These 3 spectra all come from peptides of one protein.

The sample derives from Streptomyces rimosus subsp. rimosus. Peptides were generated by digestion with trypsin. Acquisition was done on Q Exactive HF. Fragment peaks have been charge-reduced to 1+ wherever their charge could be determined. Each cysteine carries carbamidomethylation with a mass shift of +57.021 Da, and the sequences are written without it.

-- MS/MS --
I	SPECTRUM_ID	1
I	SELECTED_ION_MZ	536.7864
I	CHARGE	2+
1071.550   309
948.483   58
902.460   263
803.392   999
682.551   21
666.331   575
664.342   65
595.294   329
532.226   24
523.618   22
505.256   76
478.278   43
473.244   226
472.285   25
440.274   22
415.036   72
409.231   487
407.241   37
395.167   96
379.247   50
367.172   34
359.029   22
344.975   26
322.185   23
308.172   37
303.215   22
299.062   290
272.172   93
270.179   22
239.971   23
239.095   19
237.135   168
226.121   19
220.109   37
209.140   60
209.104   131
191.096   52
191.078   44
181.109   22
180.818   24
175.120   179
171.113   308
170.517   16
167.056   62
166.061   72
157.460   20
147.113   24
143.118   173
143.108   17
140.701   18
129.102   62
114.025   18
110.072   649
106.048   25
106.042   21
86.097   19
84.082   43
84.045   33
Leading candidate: AVVHAADHPR
ID confidence: 99%
Close rivals: none found
Annotation: 803.39 (y(7)); 110.07 (immonium H); 666.33 (y(6)); 409.23 (y(3)); 595.29 (y(5)); 171.11 (b(2)); 902.46 (y(8)); 175.12 (y(1)); 143.12 (a(2)); 237.14 (internal VH); 209.10 (internal HA); 395.17 (internal HAAD); 272.17 (y(2)); 664.34 (b(7)); 209.14 (internal VH-CO); 379.25 (a(4)); 478.28 (b(5)); 407.24 (b(4)); 308.17 (internal VHA); 270.18 (b(3)); 181.11 (internal HA-CO)

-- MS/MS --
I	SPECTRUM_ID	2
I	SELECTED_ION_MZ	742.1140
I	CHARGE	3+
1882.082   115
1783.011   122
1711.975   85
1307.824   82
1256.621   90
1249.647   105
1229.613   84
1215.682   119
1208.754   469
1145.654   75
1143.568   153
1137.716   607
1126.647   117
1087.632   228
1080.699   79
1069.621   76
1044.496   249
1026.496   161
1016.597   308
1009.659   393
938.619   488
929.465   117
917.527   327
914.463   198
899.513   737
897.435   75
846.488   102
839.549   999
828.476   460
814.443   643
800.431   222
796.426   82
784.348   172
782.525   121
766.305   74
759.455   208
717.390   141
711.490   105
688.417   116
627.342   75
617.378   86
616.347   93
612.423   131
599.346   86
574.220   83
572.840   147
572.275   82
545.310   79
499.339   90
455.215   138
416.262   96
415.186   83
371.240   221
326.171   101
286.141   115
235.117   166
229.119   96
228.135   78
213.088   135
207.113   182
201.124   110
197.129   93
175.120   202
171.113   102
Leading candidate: HPVLVAAASAVAGAAVGAVLKPVR
ID confidence: 99%
Close rivals: none found
Annotation: 839.55 (y(8)); 899.51 (b(10)-H2O); 1137.72 (y(12)); 938.62 (y(9)); 1208.75 (y(13)); 828.48 (b(9)-H2O); 1009.66 (y(10)); 917.53 (b(10)); 1016.60 (b(11)); 1087.63 (b(12)); 371.24 (y(3)); 759.46 (b(8)); 175.12 (y(1)); 235.12 (b(2)); 612.42 (y(5)); 782.53 (y(7)); 1215.68 (b(14)); 1126.65 (b(13)-H2O); 688.42 (b(7)); 711.49 (y(6)); 171.11 (internal VA); 846.49 (b(9)); 197.13 (internal PV); 499.34 (y(4)); 599.35 (b(14)-H2O++); 617.38 (b(6)); 1307.82 (y(14)); 1080.70 (y(11)); 228.14 (internal VAG); 1069.62 (b(12)-H2O)

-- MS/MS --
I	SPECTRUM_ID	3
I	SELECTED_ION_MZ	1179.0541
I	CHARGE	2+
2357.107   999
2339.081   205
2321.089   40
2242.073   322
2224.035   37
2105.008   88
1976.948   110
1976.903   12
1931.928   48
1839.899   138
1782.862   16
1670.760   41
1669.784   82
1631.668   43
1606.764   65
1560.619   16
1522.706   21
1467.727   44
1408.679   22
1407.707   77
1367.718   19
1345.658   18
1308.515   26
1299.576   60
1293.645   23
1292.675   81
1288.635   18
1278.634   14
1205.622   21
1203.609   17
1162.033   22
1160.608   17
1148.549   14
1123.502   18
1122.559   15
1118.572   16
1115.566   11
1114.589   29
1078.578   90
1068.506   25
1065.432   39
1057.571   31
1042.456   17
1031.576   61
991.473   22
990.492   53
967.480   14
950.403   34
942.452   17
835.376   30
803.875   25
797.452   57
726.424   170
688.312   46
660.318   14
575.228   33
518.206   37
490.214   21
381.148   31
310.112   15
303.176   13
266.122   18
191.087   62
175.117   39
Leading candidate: DHGAHGIFDDSSSPHAPQAALAR
ID confidence: 99%
Close rivals: none found
Annotation: 2242.07 (y(22)); 726.42 (y(7)); 1839.90 (y(18)); 1976.95 (y(19)); 2105.01 (y(21)); 1669.78 (y(16)); 1292.68 (y(13)); 1407.71 (y(14)); 1031.58 (y(10)); 797.45 (y(8)); 688.31 (b(7)); 1631.67 (b(16)); 1065.43 (b(10)); 175.12 (y(1)); 518.21 (b(5)); 2224.04 (y(22)-H2O); 950.40 (b(9)); 575.23 (b(6)); 381.15 (b(4)); 835.38 (b(8)); 1308.52 (b(13)-H2O); 490.21 (a(5)); 1522.71 (y(15)); 1205.62 (y(12)); 266.12 (internal HGA); 1782.86 (y(17)); 1560.62 (b(15)); 310.11 (b(3)); 660.32 (a(7))

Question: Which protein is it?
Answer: Fatty acyl-CoA reductase (acr3, A0ABY3ZE03).

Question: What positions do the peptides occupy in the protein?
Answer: AVVHAADHPR (224-233), DHGAHGIFDDSSSPHAPQAALAR (294-316), HPVLVAAASAVAGAAVGAVLKPVR (317-340).

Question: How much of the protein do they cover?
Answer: Coverage by residue: 57 of 345 (17%).